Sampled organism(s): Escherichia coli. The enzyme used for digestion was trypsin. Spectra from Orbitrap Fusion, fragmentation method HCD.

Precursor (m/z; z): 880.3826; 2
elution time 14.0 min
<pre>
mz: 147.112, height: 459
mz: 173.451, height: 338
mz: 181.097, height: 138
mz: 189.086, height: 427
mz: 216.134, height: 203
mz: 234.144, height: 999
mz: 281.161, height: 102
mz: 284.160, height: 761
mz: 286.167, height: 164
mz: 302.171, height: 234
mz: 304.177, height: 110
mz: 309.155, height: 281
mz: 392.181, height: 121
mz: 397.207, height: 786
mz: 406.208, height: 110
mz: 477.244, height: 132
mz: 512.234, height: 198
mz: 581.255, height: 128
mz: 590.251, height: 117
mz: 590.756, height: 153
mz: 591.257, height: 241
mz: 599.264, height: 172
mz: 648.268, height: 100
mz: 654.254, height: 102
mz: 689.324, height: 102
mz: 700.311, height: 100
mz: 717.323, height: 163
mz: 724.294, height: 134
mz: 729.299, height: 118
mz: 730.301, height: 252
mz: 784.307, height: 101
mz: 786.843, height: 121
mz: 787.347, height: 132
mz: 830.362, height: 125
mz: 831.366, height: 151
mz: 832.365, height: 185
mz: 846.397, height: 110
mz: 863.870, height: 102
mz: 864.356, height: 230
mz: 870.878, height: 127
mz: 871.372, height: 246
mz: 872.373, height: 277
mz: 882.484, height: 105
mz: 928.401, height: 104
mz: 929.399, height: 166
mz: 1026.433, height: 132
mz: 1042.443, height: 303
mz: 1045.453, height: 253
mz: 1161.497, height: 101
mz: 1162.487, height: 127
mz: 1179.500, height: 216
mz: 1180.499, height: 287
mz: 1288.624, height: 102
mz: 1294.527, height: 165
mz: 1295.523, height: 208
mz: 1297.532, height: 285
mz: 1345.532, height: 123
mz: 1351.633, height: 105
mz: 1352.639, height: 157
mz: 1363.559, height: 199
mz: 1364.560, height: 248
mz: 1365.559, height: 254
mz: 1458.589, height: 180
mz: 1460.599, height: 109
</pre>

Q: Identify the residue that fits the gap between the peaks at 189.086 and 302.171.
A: Subtraction gives 113.085, which matches the residue mass of leucine or isoleucine (L/I) (113.084).

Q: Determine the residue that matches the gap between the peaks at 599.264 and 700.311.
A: A difference of 101.047 is observed; it matches threonine (T), residue mass 101.048.

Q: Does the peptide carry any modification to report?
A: No reportable modification.

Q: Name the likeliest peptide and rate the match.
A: TSLYDHNDNTSDYSK
Posterior probability: 90%

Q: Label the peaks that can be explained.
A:
mz,ion
147.11,y1
234.14,y2
397.21,y3
512.23,y4
599.26,y5
700.31,y6
929.40,y8
1180.50,y10
590.76,y10^2
1295.52,y11
648.27,y11^2
1458.59,y12
189.09,b2
302.17,b3
717.32,b6
831.37,b7
1161.50,b10
581.26,b10^2
1363.56,b12
216.13,y2-H2O
1162.49,y10-H2O
284.16,b3-H2O
1042.44,b9-H2O
1345.53,b12-H2O
689.32,a6
871.37,prec-H2O^2
392.18,internal-LYD
1364.56,b12 iso1
1365.56,b12 iso2

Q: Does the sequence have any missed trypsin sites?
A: None.

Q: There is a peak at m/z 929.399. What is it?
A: Identity of m/z 929.399: y8 - the last 8 residues (DNTSDYSK), charge 1+.

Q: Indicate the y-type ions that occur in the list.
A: y1, y2, y3, y4, y5, y6, y8, y10, y11 and y12.